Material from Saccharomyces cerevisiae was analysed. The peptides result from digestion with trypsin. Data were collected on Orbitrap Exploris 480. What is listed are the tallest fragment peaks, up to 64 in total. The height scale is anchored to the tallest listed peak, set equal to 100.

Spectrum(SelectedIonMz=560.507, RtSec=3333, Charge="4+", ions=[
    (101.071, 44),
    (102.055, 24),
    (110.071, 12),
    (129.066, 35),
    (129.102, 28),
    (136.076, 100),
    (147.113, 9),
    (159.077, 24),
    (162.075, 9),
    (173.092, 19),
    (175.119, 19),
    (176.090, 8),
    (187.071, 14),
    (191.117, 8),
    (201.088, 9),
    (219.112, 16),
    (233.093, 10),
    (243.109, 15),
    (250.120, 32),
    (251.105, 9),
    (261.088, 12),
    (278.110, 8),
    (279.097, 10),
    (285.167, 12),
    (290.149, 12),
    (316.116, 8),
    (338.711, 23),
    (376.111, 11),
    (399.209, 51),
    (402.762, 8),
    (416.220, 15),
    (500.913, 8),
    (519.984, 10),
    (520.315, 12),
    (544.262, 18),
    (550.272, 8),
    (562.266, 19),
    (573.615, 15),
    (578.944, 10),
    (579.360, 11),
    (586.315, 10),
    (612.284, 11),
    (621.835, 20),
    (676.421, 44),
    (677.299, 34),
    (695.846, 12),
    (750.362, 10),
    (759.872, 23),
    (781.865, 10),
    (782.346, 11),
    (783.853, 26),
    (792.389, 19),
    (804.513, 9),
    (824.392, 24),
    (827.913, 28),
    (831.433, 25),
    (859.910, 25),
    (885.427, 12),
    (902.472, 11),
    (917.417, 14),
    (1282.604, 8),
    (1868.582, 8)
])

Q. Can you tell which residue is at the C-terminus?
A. Arginine [R].

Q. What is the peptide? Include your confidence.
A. GANYDAEEM[+15.9949]AHDDKPLYKR
Confidence: 99%

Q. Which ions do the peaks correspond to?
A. a2 (101.071) | immonium E (102.055) | immonium H (110.071) | b2 (129.066) | immonium Y (136.076) | internal-DA-CO (159.077) | internal-AE-CO (173.092) | y1 (175.119) | internal-DA (187.071) | internal-AE (201.088) | b3 (243.109) | internal-YD-CO (251.105) | internal-YD (279.097) | internal-DAE (316.116) | y5^2 (338.711) | y6^2 (402.762) | y14^3 (573.615) | y4 (579.360) | y9^2 (586.315) | y10^2 (621.835) | y5 (676.421) | y12^2 (759.872) | y6 (804.513) | y13^2 (824.392) | y14-CH4SO^2 (827.913) | y14^2 (859.910) | y15-CH4SO^2 (885.427) | y15^2 (917.417)

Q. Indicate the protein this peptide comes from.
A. High-affinity hexose transporter HXT6 (HXT6, P39003), residues 547 to 565.

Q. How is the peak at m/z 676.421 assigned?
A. Assignment for m/z 676.421: y5, i.e. the last 5 residues (PLYKR), charge 1+.

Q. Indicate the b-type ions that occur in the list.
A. b2 and b3.